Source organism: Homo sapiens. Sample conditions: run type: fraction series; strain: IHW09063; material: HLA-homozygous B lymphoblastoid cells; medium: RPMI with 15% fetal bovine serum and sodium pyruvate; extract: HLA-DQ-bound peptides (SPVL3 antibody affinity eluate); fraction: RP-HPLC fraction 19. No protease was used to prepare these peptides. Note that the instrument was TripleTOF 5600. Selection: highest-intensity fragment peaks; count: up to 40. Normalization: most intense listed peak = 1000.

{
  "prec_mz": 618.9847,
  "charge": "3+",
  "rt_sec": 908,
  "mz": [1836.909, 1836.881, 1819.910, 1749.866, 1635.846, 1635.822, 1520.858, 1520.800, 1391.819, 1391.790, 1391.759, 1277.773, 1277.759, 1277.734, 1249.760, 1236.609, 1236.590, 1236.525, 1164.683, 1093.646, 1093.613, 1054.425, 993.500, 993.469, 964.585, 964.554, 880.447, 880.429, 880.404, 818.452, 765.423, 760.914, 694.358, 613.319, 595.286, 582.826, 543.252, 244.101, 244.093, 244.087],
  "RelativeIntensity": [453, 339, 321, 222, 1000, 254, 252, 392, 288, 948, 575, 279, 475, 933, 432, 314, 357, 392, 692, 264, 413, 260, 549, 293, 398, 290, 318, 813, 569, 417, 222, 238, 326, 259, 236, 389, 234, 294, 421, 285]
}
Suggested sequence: RPNRLIVDEAINEDNS, 99%
Modifications: none; Chemical formula: C76H127N25O29; Calculated monoisotopic mass: 1853.9232 Da; Bond coverage: 8 of 15; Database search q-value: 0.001; Protein match: Transitional endoplasmic reticulum ATPase (VCP, P55072); Protein positions: 22-37; Measured neutral mass: 1853.932 Da
Peak annotations: 1635.846 b14 | 1391.790 b12 | 1277.734 b11 | 1164.683 b10 | 818.452 b14 2+ | 1093.613 b9 | 1520.800 b13 | 582.826 b10 2+ | 964.554 b8 | 613.319 precursor-NH3 3+ | 760.914 b13 2+ | 1749.866 b15